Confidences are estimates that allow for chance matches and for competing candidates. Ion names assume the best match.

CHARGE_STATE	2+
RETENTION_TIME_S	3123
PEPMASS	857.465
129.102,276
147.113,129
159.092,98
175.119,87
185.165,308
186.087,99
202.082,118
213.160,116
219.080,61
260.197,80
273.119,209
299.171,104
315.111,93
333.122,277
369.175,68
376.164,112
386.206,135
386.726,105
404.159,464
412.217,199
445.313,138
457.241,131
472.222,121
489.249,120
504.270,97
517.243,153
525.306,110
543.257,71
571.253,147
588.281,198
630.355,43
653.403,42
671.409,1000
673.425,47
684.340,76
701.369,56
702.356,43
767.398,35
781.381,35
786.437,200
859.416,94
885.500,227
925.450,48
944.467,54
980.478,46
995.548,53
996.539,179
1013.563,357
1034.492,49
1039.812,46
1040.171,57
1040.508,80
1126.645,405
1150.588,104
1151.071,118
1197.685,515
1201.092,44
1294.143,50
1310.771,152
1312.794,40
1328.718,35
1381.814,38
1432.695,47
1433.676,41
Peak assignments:
| m/z | ion |
|---|---|
| 671.41 | y6 |
| 1197.69 | y11 |
| 404.16 | b4 |
| 1126.65 | y10 |
| 1013.56 | y9 |
| 333.12 | b3 |
| 129.10 | y1-H2O |
| 885.50 | y8 |
| 273.12 | int. SNA |
| 786.44 | y7 |
| 412.22 | int. PEGK |
| 588.28 | b6 |
| 996.54 | y9-NH3 |
| 517.24 | b5 |
| 1310.77 | y12 |
| 571.25 | b6-NH3 |
| 445.31 | y4 |
| 386.21 | int. SNAL |
| 147.11 | y1 |
| 489.25 | a5 |
| 202.08 | int. SN |
| 376.16 | a4 |
| 525.31 | int. PEGKI |
| 299.17 | int. NAL |
| 186.09 | int. NA |
| 315.11 | b3-H2O |
| 260.20 | y2 |
| 684.34 | b7-NH3 |
| 219.08 | b2 |
| 701.37 | b7 |
| 995.55 | y9-H2O |
| 653.40 | y6-H2O |
| 1381.81 | y13 |
First choice: MSNALAIQVDPEGKIK
Reliability: near certain, 99%
Modifications: none; Formula: C74H128N20O24S; Calculated mass: 1712.9131 Da; Share of listed intensity explained: 73%; Cleavages seen: 12 of 15; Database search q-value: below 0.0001; Source protein: SNW domain-containing protein 1 (Snw1, Q9CSN1); Protein positions: 82-97; Organism: Mus musculus; Precursor neutral mass: 1712.915 Da; Order taken from the database: M1-S2, P11-E12, G13-K14

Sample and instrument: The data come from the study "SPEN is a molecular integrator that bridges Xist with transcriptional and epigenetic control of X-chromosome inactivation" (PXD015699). Organism: Mus musculus. Conditions of this sample: material: nuclear extract; extract: GFP-trap immunoprecipitate. Proteins were digested with trypsin. The fragmentation method was HCD, and the measurements were made on Q Exactive HF-X.